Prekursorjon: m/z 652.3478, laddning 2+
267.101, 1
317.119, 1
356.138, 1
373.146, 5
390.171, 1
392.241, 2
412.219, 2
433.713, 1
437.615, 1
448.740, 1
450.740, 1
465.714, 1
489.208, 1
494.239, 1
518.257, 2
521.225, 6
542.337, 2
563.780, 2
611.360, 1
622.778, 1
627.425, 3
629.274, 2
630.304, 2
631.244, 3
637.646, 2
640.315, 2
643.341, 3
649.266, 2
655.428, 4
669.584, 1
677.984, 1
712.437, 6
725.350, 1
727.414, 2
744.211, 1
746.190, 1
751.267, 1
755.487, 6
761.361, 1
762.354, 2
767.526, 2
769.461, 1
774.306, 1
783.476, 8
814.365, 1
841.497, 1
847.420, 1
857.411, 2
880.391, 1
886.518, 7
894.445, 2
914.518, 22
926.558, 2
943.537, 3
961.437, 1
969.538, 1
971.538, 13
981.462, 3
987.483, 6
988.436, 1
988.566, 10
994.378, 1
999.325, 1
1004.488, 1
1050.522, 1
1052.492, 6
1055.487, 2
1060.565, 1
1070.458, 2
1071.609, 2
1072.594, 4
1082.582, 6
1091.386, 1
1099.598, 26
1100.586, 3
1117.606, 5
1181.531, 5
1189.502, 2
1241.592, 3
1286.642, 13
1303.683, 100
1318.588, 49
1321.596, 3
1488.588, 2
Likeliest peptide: RVKSALGAMGQW
Conf.: 99%
Modified residues: none | Elemental formula: C57H94N18O15S | Calculated monoisotopic mass: 1302.6867 Da | Mass error: -4.3 ppm | Matched intensity: 55% | Cleavages seen: 7 of 11 | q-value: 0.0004 | Protein: Protein DPCD (DPCD, Q9BVM2) | Organism: Homo sapiens | Order not fixed by the main ion series: R1-A5
Identified fragments:
- 1303.683: prec
- 1099.598: b11
- 914.518: b9
- 971.538: b10
- 783.476: b8
- 886.518: a9
- 755.487: a8
- 712.437: b7
- 1082.582: b11-NH3
- 373.146: y3-NH3
- 655.428: b6
- 627.425: a6
- 1100.586: b11 isotope
- 643.341: prec-H2O 2+
- 943.537: a10
- 1071.609: a11
- 649.266: y6
- 762.354: y7
- 392.241: b8 2+
- 542.337: b5
- 390.171: y3

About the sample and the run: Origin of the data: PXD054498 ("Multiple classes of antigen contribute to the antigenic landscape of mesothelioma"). Biological source: Homo sapiens. The sample: material: pleural effusion cells; clinical group: epithelioid malignant pleural mesothelioma; extract: HLA class I peptides (W6/32 immunoprecipitation). No digest: the peptides were measured without adding a protease. Instrument = Bruker Daltonics timsTOF series.